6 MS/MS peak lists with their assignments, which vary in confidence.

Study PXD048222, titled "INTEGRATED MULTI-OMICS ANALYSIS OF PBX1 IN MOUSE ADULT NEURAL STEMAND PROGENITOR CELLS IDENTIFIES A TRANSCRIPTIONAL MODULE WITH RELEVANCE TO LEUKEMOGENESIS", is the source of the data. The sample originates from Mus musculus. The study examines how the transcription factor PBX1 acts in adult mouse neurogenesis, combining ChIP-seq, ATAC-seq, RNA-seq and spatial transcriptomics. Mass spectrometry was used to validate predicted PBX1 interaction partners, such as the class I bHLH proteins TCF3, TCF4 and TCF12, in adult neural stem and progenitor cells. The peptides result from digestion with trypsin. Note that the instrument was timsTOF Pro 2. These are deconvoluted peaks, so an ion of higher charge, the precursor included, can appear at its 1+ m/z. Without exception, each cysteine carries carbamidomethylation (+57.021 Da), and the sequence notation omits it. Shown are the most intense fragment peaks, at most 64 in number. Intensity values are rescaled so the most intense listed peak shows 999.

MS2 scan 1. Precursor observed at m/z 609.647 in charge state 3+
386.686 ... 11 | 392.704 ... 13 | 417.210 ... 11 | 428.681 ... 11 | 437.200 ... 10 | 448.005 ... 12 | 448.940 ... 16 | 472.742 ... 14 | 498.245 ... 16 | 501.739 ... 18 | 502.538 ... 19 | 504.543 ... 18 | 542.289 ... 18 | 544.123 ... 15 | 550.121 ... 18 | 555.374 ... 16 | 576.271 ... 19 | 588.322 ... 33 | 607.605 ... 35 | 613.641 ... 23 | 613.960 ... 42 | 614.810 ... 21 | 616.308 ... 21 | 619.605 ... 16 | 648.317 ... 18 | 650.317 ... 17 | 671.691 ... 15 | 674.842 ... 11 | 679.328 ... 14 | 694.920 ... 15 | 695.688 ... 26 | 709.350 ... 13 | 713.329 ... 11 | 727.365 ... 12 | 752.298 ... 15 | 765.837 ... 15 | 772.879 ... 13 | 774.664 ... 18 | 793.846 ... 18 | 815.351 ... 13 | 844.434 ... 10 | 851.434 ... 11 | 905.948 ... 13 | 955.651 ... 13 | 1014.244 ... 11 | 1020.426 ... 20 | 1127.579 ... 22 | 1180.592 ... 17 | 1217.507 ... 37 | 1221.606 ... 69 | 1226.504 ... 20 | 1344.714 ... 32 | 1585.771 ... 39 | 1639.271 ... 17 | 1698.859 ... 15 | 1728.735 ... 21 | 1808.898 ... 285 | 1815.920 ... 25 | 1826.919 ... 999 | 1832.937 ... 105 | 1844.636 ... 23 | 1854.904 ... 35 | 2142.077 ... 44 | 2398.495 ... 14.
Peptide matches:
* QIEREAQQQQHLYR [good]
Fragment matches: 588.322 y4 | 709.350 b6-H2O | 727.365 b6 | 844.434 y6 | 1221.606 b10-H2O | 1585.771 y12 | 1698.859 y13 | 1826.919 p

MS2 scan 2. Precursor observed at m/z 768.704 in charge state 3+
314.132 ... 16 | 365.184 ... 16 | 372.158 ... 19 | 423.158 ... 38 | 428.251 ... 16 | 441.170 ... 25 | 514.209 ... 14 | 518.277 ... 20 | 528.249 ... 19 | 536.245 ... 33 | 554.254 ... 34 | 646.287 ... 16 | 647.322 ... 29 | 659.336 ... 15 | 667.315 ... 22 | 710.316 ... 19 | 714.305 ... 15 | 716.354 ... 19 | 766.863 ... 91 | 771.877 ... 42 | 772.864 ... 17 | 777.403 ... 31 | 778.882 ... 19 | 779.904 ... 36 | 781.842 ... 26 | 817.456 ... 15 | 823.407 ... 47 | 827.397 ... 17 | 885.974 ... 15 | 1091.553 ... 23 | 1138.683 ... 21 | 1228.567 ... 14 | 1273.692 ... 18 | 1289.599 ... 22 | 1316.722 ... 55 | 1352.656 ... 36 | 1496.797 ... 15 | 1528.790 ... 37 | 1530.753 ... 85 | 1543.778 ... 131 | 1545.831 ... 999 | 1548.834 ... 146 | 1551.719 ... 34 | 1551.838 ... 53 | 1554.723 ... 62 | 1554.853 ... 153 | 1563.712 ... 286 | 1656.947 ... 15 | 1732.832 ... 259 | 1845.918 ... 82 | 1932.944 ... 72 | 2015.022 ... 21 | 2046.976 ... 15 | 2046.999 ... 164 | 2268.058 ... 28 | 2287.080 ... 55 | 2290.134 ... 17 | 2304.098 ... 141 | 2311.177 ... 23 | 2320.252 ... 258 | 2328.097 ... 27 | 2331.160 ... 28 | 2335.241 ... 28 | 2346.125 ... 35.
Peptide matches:
* EQNSLSLLEASEADRDAVNDK [good]
Fragment matches: 372.158 b3 | 441.170 b4-H2O | 554.254 b5-H2O | 710.316 y13++ | 766.863 y14++ | 823.407 y15++ | 1732.832 y16 | 1845.918 y17 | 1932.944 y18 | 2046.999 y19 | 2304.098 p

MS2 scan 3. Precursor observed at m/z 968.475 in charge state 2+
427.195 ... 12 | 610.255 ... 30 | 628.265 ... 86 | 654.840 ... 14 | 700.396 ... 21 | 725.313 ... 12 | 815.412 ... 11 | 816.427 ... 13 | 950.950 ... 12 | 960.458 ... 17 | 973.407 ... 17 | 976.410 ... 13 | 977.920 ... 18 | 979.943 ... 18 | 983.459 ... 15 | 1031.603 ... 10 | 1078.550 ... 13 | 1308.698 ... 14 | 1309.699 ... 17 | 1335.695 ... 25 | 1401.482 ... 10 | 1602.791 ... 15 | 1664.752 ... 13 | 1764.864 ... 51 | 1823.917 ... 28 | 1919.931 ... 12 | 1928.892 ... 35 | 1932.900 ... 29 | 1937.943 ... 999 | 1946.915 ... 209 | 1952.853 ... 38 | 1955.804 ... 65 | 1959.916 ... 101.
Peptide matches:
* GNPASSNPPAEVDPDTVLR [good]
Fragment matches: 427.195 b5 | 610.255 b7-H2O | 628.265 b7 | 654.840 y12++ | 700.396 y6 | 725.313 b8 | 815.412 y7 | 1308.698 y12 | 1309.699 y12 iso1 | 1764.864 y17

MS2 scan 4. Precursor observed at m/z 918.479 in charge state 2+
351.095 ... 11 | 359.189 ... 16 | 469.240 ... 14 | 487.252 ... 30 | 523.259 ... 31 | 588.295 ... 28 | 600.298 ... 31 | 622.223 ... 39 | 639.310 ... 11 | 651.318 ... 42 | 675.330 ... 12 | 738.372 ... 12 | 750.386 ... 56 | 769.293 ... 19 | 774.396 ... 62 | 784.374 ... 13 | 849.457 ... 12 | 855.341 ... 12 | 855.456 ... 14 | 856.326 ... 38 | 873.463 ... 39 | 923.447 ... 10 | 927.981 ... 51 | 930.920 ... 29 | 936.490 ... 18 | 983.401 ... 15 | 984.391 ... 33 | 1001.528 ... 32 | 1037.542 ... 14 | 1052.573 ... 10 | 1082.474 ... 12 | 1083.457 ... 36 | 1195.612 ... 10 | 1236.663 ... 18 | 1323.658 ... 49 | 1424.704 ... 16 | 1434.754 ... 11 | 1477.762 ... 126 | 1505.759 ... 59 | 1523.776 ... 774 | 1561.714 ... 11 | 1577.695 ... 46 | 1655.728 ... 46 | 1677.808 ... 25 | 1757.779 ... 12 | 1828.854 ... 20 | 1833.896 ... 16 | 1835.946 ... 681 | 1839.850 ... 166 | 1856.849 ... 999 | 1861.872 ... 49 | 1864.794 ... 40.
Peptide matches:
* TSGLPGSPSPGPAPQATSVK [tentative]
Fragment matches: 359.189 b4 | 600.298 b7 | 784.374 b9 | 1052.573 y11 | 1236.663 y13 | 1477.762 y16 | 1835.946 p

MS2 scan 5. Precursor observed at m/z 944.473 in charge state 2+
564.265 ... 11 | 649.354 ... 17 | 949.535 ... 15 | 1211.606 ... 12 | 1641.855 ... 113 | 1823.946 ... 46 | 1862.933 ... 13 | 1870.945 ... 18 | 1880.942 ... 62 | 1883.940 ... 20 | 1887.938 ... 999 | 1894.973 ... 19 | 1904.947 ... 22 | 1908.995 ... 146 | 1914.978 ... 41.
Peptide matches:
* LASEYLSPEEM[+15.9949]VTFKK [tentative]
Fragment matches: 564.265 b5 | 1211.606 y10 | 1887.938 p

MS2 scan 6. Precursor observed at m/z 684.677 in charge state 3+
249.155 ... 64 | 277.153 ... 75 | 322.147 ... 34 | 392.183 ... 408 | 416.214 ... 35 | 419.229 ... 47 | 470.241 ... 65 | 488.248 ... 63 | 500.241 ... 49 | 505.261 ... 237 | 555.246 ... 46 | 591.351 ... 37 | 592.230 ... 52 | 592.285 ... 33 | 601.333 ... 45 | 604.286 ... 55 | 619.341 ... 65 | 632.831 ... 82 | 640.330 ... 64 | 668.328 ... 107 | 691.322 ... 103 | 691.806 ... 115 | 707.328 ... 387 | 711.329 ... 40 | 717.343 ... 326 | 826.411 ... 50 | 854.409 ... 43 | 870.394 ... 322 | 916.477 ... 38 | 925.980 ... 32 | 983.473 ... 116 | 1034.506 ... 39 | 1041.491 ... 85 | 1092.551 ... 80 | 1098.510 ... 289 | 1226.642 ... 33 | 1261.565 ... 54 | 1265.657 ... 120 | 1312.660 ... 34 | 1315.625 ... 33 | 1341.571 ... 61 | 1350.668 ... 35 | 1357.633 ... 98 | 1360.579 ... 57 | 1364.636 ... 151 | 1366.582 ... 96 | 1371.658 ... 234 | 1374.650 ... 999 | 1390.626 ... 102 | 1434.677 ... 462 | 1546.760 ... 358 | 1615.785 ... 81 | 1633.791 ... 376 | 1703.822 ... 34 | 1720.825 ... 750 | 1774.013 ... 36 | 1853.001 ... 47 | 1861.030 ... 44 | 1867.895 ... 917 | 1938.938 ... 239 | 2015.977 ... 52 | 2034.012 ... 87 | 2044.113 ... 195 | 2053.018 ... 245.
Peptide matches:
* LAFSSLGGECGESLAELRR [good]
Fragment matches: 419.229 b4 | 488.248 b5-H2O | 591.351 a6 | 601.333 b6-H2O | 619.341 b6 | 717.343 y13++ | 1390.626 b14-H2O | 1546.760 y14 | 1615.785 y15-H2O | 1633.791 y15 | 1720.825 y16 | 1867.895 y17 | 1938.938 y18